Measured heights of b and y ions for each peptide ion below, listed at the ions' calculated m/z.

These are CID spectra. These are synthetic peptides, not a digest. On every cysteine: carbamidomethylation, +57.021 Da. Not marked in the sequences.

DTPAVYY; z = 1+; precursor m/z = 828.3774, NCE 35
385.172 160 b4
444.213 40 y3
484.240 999 b5
612.303 819 y5
647.304 719 b6
713.350 20 y6

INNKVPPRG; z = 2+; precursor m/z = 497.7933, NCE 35
228.134 30 b2
329.193 20 y3
342.177 60 b3
384.230 110 y7^2
426.246 999 y4
441.251 80 y8^2
460.277 30 b8^2
470.272 200 b4
525.314 370 y5
569.341 360 b5
653.409 80 y6
767.452 40 y7

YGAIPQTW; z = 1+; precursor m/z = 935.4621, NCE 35
306.145 20 y2
531.256 999 y4
630.325 50 b6
644.340 30 y5
731.372 110 b7

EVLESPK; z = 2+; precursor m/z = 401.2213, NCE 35
229.118 30 b2
244.166 80 y2
287.166 250 y5^2
331.198 999 y3
460.240 260 y4
573.324 180 y5